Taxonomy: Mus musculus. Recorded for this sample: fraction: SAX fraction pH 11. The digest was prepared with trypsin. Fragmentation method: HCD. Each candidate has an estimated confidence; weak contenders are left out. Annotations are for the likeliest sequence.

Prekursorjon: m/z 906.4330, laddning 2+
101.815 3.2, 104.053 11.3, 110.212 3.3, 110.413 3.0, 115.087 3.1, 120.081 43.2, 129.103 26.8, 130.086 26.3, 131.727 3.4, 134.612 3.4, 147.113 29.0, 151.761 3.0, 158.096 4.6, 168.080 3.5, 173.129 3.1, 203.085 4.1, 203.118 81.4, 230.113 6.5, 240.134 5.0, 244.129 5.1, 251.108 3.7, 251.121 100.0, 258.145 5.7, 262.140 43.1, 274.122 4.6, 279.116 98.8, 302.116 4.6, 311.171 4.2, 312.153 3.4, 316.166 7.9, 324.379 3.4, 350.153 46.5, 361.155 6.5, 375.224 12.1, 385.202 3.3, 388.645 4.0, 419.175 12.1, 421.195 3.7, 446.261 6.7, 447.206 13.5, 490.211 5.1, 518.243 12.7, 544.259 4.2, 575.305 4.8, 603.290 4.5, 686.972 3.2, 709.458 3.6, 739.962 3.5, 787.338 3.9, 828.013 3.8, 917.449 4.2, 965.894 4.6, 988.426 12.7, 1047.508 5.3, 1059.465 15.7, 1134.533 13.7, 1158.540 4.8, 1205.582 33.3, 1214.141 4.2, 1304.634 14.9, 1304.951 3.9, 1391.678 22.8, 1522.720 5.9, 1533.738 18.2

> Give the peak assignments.
147.113 y1 +K, 262.140 y2 +D, 375.224 y3 +L, 446.261 y4 +A, 575.305 y5 +E, 1047.508 y9, 1134.533 y10 +S, 1205.582 y11 +A, 603.290 y11^2, 1304.634 y12 +V, 1391.678 y13 +S, 1533.738 y15 +AA, 279.116 b2 +FM, 350.153 b3 +A, 421.195 b4 +A, 129.103 y1-18, 130.086 y1-17, 244.129 y2-18, 490.211 b5-18, 251.121 a2, 203.085 internal-MA, 230.113 internal-AAS, 240.134 internal-ASV-18, 258.145 internal-ASV, 274.122 internal-MAA, 361.155 internal-MAAS, 104.053 imm. M, 120.081 imm. F

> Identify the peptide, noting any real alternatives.
FMAASVASSNRDEALDK (prob. 99%)

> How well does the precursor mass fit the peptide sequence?
We calculate m/z 906.4333, so the error is -0.3 ppm.